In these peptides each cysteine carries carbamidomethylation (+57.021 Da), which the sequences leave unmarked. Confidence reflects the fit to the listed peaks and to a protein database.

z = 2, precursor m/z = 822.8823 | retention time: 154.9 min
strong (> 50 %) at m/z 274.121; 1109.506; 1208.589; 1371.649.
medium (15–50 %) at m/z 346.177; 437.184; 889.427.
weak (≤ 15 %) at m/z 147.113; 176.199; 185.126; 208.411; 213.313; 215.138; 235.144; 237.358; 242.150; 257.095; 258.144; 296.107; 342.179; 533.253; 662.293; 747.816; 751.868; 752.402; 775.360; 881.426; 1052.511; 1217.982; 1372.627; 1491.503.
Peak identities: 147.11 y1 +K, 533.25 y4 +QEQ(deam), 662.29 y5 +E, 889.43 y7 +NI, 1109.51 y9 +GY, 1208.59 y10 +V, 1371.65 y11 +Y, 274.12 b2 +LC, 437.18 b3 +Y, 258.14 y2-H2O
Leading candidate: LCYVGYNIEQEQ(deam)K
Estimated probability: 0.55
Other contenders: LCYVGYNIEQ(deam)EQK (confidence 0.40)
The fragments leave the site open.
From protein: Actin-related protein 2 (ACTR2, P61160)
Precursor neutral mass: 1643.750 Da

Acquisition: Sample source (organism): Homo sapiens. The sample: strain: U2OS; material: whole cell lysate; method: SILAC (light vs heavy arginine), Q Exactive Top10 DDA. Digested with trypsin. Precursor fragmentation: HCD.